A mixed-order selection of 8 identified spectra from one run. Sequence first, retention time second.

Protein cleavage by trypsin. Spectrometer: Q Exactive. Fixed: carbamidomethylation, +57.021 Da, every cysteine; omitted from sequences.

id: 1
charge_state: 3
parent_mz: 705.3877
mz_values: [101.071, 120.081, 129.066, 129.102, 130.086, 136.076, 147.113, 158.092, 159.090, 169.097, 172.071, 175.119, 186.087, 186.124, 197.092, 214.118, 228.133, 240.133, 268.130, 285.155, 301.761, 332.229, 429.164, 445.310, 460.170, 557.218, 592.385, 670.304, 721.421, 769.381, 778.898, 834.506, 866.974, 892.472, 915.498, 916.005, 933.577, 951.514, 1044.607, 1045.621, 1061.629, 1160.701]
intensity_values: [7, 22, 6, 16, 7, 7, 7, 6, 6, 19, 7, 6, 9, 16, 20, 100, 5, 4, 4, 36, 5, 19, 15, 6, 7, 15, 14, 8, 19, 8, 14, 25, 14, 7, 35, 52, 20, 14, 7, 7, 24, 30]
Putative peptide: VNAPSEDQIVQVLEFIGKK [99%]
Ions assigned: 101.071 imm(Q); 120.081 imm(F); 129.102 y(1)-H2O; 130.086 y(1)-NH3; 147.113 y(1); 158.092 NA-CO internal; 169.097 AP internal; 186.087 NA internal; 186.124 a(2); 197.092 b(2)-NH3; 214.118 b(2); 228.133 VQ internal; 268.130 b(3)-NH3; 285.155 b(3); 332.229 y(3); 429.164 PSED internal; 445.310 y(4); 460.170 SEDQ internal; 557.218 PSEDQ internal; 592.385 y(5); 670.304 PSEDQI internal; 721.421 y(6); 834.506 y(7); 866.974 y(15)^2; 915.498 y(16)^2; 916.005 y(16)^2 isotope; 933.577 y(8); 1044.607 y(9)-NH3; 1061.629 y(9); 1160.701 y(10)
RT: 197.4 min

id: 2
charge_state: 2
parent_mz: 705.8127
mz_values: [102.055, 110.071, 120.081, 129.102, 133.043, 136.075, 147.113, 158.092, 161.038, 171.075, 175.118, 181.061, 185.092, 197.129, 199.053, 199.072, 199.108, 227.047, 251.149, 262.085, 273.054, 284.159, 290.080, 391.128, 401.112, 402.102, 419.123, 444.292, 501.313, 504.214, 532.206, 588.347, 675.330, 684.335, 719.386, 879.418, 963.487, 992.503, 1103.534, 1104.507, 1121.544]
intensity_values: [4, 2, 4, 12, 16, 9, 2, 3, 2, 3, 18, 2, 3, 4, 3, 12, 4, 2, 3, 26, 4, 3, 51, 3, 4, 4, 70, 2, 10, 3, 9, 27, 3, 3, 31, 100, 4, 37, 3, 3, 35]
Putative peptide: CEEICMSGGLVR [99%]
Ions assigned: 102.055 imm(E); 133.043 a(1); 158.092 y(1)-NH3; 175.118 y(1); 262.085 a(2); 290.080 b(2); 391.128 a(3); 401.112 b(3)-H2O; 419.123 b(3); 444.292 y(4); 501.313 y(5); 504.214 a(4); 532.206 b(4); 588.347 y(6); 719.386 y(7); 879.418 y(8); 992.503 y(9); 1103.534 y(10)-H2O; 1104.507 y(10)-NH3; 1121.544 y(10)
RT: 91.2 min

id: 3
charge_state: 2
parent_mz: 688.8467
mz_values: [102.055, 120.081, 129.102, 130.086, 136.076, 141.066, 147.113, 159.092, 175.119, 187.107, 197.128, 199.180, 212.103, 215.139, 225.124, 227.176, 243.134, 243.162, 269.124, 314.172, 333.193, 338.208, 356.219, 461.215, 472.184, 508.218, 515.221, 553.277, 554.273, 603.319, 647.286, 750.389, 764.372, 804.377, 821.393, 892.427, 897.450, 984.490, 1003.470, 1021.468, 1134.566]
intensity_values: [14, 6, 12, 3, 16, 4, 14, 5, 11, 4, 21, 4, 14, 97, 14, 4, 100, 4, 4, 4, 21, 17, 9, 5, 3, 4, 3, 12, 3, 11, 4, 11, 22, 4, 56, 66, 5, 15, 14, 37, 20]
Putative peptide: ELLEAGPNGYWK [99%]
Ions assigned: 102.055 a(1); 129.102 y(1)-H2O; 130.086 y(1)-NH3; 136.076 imm(Y); 147.113 y(1); 159.092 imm(W); 199.180 LL-CO internal; 212.103 PN internal; 215.139 a(2); 225.124 b(2)-H2O; 227.176 LL internal; 243.134 b(2); 269.124 GPN internal; 314.172 LEA internal; 333.193 y(2); 338.208 b(3)-H2O; 356.219 b(3); 553.277 y(4); 764.372 y(6); 804.377 y(7)-NH3; 821.393 y(7); 892.427 y(8); 1003.470 y(9)-H2O; 1021.468 y(9); 1134.566 y(10)
RT: 113.8 min

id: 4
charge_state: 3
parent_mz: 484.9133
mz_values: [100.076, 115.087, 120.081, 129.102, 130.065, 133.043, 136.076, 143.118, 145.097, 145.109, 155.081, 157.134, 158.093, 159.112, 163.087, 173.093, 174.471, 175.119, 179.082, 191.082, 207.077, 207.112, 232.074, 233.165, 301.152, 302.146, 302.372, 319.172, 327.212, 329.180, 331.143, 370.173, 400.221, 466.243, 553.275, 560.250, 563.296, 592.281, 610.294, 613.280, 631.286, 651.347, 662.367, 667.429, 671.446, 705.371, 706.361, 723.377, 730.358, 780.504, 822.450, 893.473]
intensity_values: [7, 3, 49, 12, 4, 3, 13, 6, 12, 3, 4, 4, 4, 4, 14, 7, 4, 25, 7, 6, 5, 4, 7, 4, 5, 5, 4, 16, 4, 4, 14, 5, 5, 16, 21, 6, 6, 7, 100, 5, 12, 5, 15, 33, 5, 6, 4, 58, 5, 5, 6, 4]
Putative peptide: ATGAVCAVIGSFSGR [99%]
Ions assigned: 120.081 imm(F); 133.043 imm(C(cam)); 145.097 a(2); 155.081 b(2)-H2O; 158.093 y(1)-NH3; 173.093 b(2); 175.119 y(1); 232.074 CA internal; 301.152 b(4); 302.146 y(3)-NH3; 319.172 y(3); 329.180 TGAV internal; 331.143 AVC internal; 400.221 b(5); 466.243 y(4); 553.275 y(5); 560.250 b(6); 592.281 y(6)-H2O; 610.294 y(6); 613.280 b(7)-H2O; 631.286 b(7); 705.371 y(7)-H2O; 706.361 y(7)-NH3; 723.377 y(7); 730.358 b(8); 822.450 y(8); 893.473 y(9)
RT: 129.1 min

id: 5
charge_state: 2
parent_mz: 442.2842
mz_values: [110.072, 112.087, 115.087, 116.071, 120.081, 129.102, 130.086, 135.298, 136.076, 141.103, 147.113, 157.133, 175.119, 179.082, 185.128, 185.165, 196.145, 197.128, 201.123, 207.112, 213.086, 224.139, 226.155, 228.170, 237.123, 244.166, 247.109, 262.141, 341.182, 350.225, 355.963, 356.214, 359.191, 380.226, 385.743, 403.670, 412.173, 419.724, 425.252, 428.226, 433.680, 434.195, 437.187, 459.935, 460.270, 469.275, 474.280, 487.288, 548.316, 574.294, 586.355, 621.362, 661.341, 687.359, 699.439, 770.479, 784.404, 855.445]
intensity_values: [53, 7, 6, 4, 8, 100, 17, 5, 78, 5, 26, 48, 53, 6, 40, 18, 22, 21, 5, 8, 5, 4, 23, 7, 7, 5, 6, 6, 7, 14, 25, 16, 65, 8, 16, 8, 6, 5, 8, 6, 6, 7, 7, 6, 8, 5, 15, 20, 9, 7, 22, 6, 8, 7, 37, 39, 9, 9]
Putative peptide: IALVKPDK [99%]
Ions assigned: 129.102 y(1)-H2O; 130.086 y(1)-NH3; 147.113 y(1); 157.133 a(2); 185.128 b(2); 262.141 y(2); 341.182 y(3)-H2O; 350.225 y(6)^2; 359.191 y(3); 385.743 y(7)^2; 469.275 y(4)-H2O; 487.288 y(4); 586.355 y(5); 699.439 y(6); 770.479 y(7)
RT: 38.6 min

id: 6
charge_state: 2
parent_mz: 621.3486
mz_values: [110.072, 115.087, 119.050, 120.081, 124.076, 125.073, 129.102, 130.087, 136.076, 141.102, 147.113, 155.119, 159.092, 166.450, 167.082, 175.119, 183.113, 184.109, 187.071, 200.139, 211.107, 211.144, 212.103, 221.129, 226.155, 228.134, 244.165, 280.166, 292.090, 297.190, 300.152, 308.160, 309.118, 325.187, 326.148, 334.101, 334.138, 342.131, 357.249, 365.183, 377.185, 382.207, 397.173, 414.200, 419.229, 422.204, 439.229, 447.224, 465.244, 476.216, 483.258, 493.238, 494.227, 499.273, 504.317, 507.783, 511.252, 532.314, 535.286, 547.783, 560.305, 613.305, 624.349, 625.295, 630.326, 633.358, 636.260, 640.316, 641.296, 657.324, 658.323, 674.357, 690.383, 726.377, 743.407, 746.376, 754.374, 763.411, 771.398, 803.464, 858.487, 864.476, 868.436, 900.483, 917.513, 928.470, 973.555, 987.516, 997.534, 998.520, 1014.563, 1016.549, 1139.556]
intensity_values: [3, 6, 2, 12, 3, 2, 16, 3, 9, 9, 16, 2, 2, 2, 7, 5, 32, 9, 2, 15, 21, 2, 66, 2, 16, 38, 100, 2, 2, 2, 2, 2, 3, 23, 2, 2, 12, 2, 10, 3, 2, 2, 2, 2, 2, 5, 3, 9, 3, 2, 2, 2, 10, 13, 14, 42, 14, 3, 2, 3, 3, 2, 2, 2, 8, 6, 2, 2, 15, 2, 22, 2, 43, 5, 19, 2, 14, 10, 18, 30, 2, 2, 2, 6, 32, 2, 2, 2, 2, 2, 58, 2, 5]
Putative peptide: INPNLGEFLPK [99%]
Ions assigned: 120.081 imm(F); 129.102 y(1)-H2O; 130.087 y(1)-NH3; 147.113 y(1); 184.109 NP-CO internal; 187.071 GE internal; 200.139 a(2); 211.107 b(2)-NH3; 211.144 LP internal; 212.103 NP internal; 226.155 y(2)-H2O; 228.134 b(2); 244.165 y(2); 297.190 a(3); 308.160 b(3)-NH3; 325.187 b(3); 326.148 NPN internal; 334.138 GEF internal; 357.249 y(3); 382.207 PNLG internal; 414.200 NLGE internal; 422.204 b(4)-NH3; 439.229 b(4); 447.224 LGEF internal; 499.273 y(9)-NH3^2; 504.317 y(4); 507.783 y(9)^2; 511.252 PNLGE internal; 535.286 b(5)-NH3; 633.358 y(5); 658.323 PNLGEF internal; 690.383 y(6); 803.464 y(7); 900.483 y(8)-NH3; 917.513 y(8); 997.534 y(9)-NH3; 998.520 b(9); 1014.563 y(9)
RT: 138.6 min

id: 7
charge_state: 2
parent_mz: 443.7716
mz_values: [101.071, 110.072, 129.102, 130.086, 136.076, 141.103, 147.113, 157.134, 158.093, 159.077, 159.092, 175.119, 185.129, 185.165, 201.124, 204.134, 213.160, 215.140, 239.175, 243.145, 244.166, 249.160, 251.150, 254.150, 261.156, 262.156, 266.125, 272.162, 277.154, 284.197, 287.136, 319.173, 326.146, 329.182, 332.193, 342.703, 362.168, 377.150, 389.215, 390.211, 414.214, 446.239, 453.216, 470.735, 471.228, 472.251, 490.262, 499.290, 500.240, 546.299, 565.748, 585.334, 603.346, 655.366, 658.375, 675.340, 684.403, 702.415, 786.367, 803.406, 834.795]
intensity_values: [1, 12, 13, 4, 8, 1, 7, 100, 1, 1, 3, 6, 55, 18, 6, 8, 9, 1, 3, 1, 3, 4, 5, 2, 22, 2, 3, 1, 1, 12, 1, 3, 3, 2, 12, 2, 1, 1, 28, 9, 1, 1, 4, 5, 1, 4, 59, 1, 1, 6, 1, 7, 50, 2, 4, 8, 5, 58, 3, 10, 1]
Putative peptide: AIVLTGAGGK [99%]
Ions assigned: 129.102 y(1)-H2O; 130.086 y(1)-NH3; 147.113 y(1); 157.134 a(2); 159.077 TG internal; 185.129 b(2); 185.165 IV-CO internal; 204.134 y(2); 213.160 IV internal; 215.140 LT internal; 243.145 y(3)-H2O; 254.150 LTG-H2O internal; 261.156 y(3); 272.162 LTG internal; 284.197 b(3); 287.136 TGAG internal; 332.193 y(4); 342.703 y(8)-H2O^2; 389.215 y(5); 472.251 y(6)-H2O; 490.262 y(6); 585.334 y(7)-H2O; 603.346 y(7); 684.403 y(8)-H2O; 702.415 y(8)
RT: 45.8 min

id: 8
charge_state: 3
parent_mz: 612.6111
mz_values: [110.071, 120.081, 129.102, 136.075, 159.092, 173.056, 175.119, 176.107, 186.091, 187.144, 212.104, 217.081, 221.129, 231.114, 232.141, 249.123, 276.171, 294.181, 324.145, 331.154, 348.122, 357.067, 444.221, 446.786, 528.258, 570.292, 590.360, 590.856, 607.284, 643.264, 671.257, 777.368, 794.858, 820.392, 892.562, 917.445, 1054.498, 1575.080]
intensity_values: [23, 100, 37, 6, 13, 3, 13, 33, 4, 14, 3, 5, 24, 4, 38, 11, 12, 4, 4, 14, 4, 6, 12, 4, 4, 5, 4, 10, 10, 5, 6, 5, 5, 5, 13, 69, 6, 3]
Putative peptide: FTSEMWHPNVYPDGR [99%]
Ions assigned: 110.071 imm(H); 120.081 imm(F); 136.075 imm(Y); 159.092 imm(W); 173.056 DG internal; 175.119 y(1); 212.104 PN internal; 217.081 SE internal; 221.129 a(2); 231.114 b(2)-H2O; 232.141 y(2); 249.123 b(2); 324.145 WH internal; 348.122 SEM internal; 444.221 y(4); 607.284 y(5); 820.392 y(7); 917.445 y(8); 1054.498 y(9)
RT: 109.6 min